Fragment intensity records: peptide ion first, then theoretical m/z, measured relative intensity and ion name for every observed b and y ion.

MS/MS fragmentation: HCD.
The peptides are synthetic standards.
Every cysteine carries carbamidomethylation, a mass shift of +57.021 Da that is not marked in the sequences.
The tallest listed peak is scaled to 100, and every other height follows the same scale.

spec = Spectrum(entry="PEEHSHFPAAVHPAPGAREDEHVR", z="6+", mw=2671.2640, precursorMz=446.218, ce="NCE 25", ions={
    175.119: (7, "y1"),
    206.127: (6, "y3++"),
    219.110: (1, "y5+++"),
    227.103: (5, "b2"),
    247.106: (2, "b4++"),
    270.648: (21, "y4++"),
    274.187: (11, "y2"),
    290.622: (2, "b5++"),
    356.145: (2, "b3"),
    359.151: (18, "b6++"),
    389.195: (32, "y10+++"),
    392.683: (1, "y6++"),
    411.246: (3, "y3"),
    412.874: (2, "y11+++"),
    432.685: (24, "b7++"),
    445.225: (68, "y12+++"),
    447.211: (38, "b12+++"),
    481.212: (3, "b8++"),
    490.911: (8, "y13+++"),
    493.204: (5, "b4"),
    503.241: (6, "b14+++"),
    506.252: (2, "y8++"),
    516.730: (12, "b9++"),
    534.763: (11, "y9++"),
    540.289: (4, "y4"),
    547.613: (5, "y15+++"),
    552.249: (36, "b10++"),
    571.292: (12, "y16+++"),
    580.236: (2, "b5"),
    583.289: (100, "y10++"),
    601.783: (15, "b11++"),
    603.643: (20, "y17+++"),
    618.808: (14, "y11++"),
    667.334: (18, "y12++"),
    670.313: (5, "b12++"),
    717.295: (7, "b6"),
    735.863: (3, "y13++"),
    864.363: (4, "b7"),
    1103.490: (2, "b10"),
    1202.559: (2, "b11")
})

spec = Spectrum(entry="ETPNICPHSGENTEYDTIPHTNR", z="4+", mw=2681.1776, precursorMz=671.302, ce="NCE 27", ions={
    175.119: (2, "y1"),
    231.098: (16, "b2"),
    264.138: (3, "y4++"),
    289.162: (1, "y2"),
    312.664: (59, "y5++"),
    369.206: (3, "y6++"),
    390.210: (5, "y3"),
    419.730: (6, "y7++"),
    475.213: (1, "b8++"),
    477.244: (2, "y8++"),
    527.268: (5, "y4"),
    547.240: (1, "b10++"),
    555.277: (1, "b5"),
    558.775: (7, "y9++"),
    623.297: (3, "y10++"),
    624.321: (100, "y5"),
    656.633: (10, "y17+++"),
    668.783: (11, "b12++"),
    673.820: (2, "y11++"),
    709.976: (14, "y18+++"),
    730.842: (1, "y12++"),
    737.405: (3, "y6"),
    747.671: (6, "y19+++"),
    785.685: (6, "y20+++"),
    795.363: (1, "y13++"),
    812.361: (5, "b7"),
    818.036: (25, "y21+++"),
    823.874: (2, "y14++"),
    838.453: (4, "y7"),
    867.390: (3, "y15++"),
    935.919: (1, "y16++"),
    949.420: (1, "b8"),
    953.480: (4, "y8"),
    984.446: (5, "y17++"),
    1064.461: (1, "y18++"),
    1116.543: (3, "y9"),
    1121.003: (1, "y19++"),
    1245.586: (1, "y10"),
    1336.559: (1, "b12")
})

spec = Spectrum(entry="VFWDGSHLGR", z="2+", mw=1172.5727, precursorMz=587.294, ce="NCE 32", ions={
    175.119: (4, "y1"),
    232.140: (12, "y2"),
    247.144: (23, "b2"),
    285.161: (1, "y5++"),
    313.672: (8, "y6++"),
    345.224: (9, "y3"),
    371.186: (6, "y7++"),
    433.223: (2, "b3"),
    464.225: (45, "y8++"),
    482.283: (10, "y4"),
    537.759: (36, "y9++"),
    548.250: (2, "b4"),
    569.315: (8, "y5"),
    626.337: (61, "y6"),
    741.364: (75, "y7"),
    829.363: (1, "b7"),
    927.443: (100, "y8"),
    942.447: (1, "b8"),
    1074.512: (10, "y9")
})

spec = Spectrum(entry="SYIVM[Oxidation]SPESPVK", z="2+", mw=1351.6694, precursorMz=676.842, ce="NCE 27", ions={
    147.113: (6, "y1"),
    246.181: (2, "y2"),
    251.103: (100, "b2"),
    343.234: (18, "y3"),
    364.187: (78, "b3"),
    430.266: (15, "y4"),
    445.718: (9, "y8++"),
    463.255: (20, "b4"),
    495.252: (30, "y9++"),
    551.794: (28, "y10++"),
    559.309: (2, "y5"),
    610.291: (8, "b5"),
    633.326: (5, "y11++"),
    656.361: (43, "y6"),
    697.323: (5, "b6"),
    743.393: (81, "y7"),
    890.429: (100, "y8"),
    923.418: (1, "b8"),
    989.497: (93, "y9"),
    1010.450: (2, "b9"),
    1102.581: (30, "y10"),
    1206.571: (1, "b11")
})

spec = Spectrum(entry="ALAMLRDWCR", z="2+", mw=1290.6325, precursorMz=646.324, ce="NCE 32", ions={
    175.119: (58, "y1"),
    185.128: (52, "b2"),
    256.166: (53, "b3"),
    500.290: (8, "b5"),
    521.229: (100, "y3"),
    554.263: (16, "y8++"),
    636.256: (29, "y4"),
    656.391: (9, "b6"),
    771.418: (90, "b7"),
    957.497: (12, "b8"),
    1117.528: (16, "b9")
})